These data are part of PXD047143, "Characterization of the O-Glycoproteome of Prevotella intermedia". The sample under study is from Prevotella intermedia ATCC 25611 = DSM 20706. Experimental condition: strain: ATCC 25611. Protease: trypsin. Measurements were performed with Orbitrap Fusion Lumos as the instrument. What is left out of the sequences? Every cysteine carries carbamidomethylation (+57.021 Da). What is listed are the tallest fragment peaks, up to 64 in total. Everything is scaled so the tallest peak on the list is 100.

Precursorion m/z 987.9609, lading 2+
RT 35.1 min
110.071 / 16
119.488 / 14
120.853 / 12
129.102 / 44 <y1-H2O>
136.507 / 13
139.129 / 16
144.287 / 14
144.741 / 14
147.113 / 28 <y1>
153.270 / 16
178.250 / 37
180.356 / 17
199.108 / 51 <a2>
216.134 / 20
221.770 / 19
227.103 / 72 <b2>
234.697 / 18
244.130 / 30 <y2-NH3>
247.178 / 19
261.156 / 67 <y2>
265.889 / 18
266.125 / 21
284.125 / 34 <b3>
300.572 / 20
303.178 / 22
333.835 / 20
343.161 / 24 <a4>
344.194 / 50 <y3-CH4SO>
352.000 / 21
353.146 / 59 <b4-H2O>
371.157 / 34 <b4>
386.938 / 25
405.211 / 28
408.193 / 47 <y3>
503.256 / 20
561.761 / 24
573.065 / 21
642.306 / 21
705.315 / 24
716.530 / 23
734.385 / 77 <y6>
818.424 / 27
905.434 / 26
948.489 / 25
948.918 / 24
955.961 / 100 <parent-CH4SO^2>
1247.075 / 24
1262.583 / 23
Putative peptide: [Delta:H(2)C(2)]-EAGSFDTDKTYNLVM[Oxidation]NK, 40%